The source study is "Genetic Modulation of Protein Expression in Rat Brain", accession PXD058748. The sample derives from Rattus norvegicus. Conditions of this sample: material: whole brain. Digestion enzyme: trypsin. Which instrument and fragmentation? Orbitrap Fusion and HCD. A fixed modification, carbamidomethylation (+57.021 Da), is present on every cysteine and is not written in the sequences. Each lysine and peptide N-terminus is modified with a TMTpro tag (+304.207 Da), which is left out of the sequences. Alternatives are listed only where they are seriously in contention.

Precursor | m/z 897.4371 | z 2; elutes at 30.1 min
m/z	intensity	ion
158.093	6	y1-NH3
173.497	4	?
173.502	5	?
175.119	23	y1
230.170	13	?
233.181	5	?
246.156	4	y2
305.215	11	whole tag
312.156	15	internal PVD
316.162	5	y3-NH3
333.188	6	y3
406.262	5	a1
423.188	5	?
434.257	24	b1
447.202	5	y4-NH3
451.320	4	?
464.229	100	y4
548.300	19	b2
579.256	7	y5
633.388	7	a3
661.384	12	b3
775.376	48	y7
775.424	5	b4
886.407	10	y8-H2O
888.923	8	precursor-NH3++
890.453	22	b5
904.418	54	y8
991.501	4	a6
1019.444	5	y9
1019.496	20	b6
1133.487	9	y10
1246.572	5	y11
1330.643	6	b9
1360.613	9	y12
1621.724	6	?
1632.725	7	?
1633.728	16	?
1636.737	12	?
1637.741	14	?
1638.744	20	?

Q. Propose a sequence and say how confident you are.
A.
1. ENINDEPVDMSAR, probability 99%

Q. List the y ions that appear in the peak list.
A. y1, y2, y3, y4, y5, y7, y8, y9, y10, y11 and y12.

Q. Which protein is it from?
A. GATA zinc finger domain containing 2B (Gatad2b, A0A0G2JZR6), residues 103 to 115.

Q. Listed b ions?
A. b1, b2, b3, b4, b5, b6 and b9.

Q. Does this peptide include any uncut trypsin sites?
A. No missed cleavages.